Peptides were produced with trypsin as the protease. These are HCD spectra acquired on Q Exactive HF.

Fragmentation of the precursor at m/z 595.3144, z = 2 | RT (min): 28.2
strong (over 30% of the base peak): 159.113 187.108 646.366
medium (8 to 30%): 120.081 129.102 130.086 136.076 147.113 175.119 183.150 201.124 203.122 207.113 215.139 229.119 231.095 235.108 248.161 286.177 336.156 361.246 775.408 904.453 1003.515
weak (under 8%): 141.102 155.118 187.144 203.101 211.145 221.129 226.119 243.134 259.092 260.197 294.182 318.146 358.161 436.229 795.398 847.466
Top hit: SVVEEPLFNR 99%
Modified residues: none | Formula: C53H84N14O17 | Monoisotopic mass: 1188.6139 Da | Precursor error: +0.3 ppm | Intensity explained: 61% | Backbone bonds with an ion: 6 of 9 | Neutral mass: 1188.614 Da
Identified fragments:
immonium F	120.081
a2	159.113
y1	175.119
int. PL-28	183.150
b2	187.108
int. VE-28	201.124
int. PL	211.145
int. VE	229.119
int. EE	259.092
b3	286.177
int. VEE	358.161
y3	436.229
y5	646.366
y6	775.408
y7	904.453
y8	1003.515